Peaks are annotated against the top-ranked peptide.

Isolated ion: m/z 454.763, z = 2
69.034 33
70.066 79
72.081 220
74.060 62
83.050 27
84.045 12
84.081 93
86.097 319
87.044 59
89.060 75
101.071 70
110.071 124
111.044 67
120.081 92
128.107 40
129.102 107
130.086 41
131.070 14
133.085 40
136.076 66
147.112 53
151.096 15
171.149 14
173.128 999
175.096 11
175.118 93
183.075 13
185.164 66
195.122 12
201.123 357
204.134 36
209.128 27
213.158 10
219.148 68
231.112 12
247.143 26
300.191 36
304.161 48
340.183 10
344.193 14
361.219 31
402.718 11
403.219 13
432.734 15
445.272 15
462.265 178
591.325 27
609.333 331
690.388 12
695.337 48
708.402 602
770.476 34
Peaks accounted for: 175.118 [y1], 361.219 [y3], 462.265 [y4], 609.333 [y5], 708.402 [y6], 201.123 [b2], 300.191 [b3], 344.193 [y3-17], 591.325 [y5-18], 690.388 [y6-18], 74.060 [a1], 173.128 [a2], 219.148 [int. VF-28], 247.143 [int. VF], 72.081 [immonium V], 120.081 [immonium F]
Proposed peptide: TVVFTSVR - 0.99
Mods: none
Chemical formula: C41H69N11O12
Intensity explained: 65%
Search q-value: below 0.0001
Organism: Saccharomyces cerevisiae
Precursor neutral mass: 907.511 Da

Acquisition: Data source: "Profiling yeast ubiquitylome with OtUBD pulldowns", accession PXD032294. Species sampled: Saccharomyces cerevisiae. The sample: material: whole cell lysate, affinity pulldown eluate; medium: YPD; time: mid-exponential phase. Peptides were produced with trypsin as the protease. The peptides were measured on Q Exactive.